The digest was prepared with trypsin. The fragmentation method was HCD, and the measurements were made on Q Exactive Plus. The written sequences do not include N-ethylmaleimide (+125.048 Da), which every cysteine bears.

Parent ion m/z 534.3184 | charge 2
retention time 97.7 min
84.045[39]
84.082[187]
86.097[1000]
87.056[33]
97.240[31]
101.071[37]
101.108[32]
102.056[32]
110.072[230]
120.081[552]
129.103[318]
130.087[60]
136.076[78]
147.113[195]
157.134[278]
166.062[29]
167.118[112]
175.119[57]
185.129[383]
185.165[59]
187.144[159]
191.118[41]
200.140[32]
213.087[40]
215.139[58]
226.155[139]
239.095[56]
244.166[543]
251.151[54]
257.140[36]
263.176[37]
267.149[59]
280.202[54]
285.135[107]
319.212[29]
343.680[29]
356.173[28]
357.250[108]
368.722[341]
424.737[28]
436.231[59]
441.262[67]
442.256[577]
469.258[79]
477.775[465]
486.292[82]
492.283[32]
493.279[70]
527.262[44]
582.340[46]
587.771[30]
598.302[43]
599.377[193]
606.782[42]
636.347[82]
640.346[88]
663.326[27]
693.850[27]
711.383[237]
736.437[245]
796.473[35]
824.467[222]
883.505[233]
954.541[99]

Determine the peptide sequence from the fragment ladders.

With a charge of 2+, the precursor at m/z 534.3184 amounts to 1066.622 Da as a neutral molecule.

Reading from the C-terminal end, the y series starts at water plus a proton (19.018):
y1 147.113: +128.095 = K
y2 244.166: +97.053 = P
y3 357.250: +113.084 = L/I
y4 486.292: +129.042 = E
y5 599.377: +113.085 = L/I
y6 736.437: +137.060 = H
y7 883.505: +147.068 = F
y8 954.541: +71.036 = A
Taking the last y ion from MH+ leaves 113.09 = L/I

Stepping through the b ions from the N-terminus, beginning from a proton (1.007):
b2 185.129: +184.122 = possibly A + L/I (order not shown)
b4 469.258: +284.129 = possibly F + H (order not shown)
b5 582.340: +113.082 = L/I
b6 711.383: +129.043 = E
b7 824.467: +113.084 = L/I
Spacing between the final b ion and MH+ minus water: 225.15 = possibly K + P (order not shown)

Sequence matched: IAFHLELPK (theoretical mass 1066.618 Da). Note that the steps do not separate L from I.

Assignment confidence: confident, 99%
Peak identities:
86.097	immonium L/I
442.256	y7 2+
120.081	immonium F
244.166	y2
477.775	y8 2+
185.129	b2
368.722	y6 2+
129.103	y1-H2O
157.134	a2
736.437	y6
711.383	b6
883.505	y7
110.072	immonium H
824.467	b7
147.113	y1
599.377	y5
84.082	immonium K-NH3
226.155	y2-H2O
167.118	b2-H2O
357.250	y3
285.135	int FH
954.541	y8
486.292	y4
469.258	b4
493.279	int HLEL
441.262	a4
130.087	y1-NH3
251.151	int HL
582.340	b5
527.262	int FHLE
84.045	immonium E-H2O
257.140	int FH-CO
796.473	a7
102.056	immonium E
101.108	immonium K
356.173	int AFH